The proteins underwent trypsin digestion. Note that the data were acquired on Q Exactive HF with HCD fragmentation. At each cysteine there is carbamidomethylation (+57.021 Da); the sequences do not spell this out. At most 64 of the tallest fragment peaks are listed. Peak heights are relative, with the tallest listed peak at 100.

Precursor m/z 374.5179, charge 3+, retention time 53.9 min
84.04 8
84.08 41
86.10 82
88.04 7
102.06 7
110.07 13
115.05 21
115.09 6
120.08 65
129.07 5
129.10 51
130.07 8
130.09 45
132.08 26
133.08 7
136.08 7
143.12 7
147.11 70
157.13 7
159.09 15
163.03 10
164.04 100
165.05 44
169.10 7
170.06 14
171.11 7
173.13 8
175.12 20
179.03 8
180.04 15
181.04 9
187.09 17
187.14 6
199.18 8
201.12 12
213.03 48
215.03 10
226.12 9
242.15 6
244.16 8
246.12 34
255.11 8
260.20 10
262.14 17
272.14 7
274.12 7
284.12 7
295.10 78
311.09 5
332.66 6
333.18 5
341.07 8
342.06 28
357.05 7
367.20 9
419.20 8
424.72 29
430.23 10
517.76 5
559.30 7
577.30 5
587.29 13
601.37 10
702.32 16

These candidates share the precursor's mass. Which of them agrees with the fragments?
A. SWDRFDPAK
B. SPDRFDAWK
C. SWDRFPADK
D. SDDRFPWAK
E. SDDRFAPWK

C fits best.

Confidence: high
What each peak is: 84.08: immonium K-NH3; 88.04: immonium D; 120.08: immonium F; 129.10: y1-H2O; 130.09: y1-NH3; 147.11: y1; 159.09: immonium W; 246.12: a2; 262.14: y2; 274.12: b2; 284.12: internal PAD; 333.18: y3; 367.20: y6^2; 419.20: internal DRF; 424.72: y7^2; 430.23: y4; 517.76: y8^2; 577.30: y5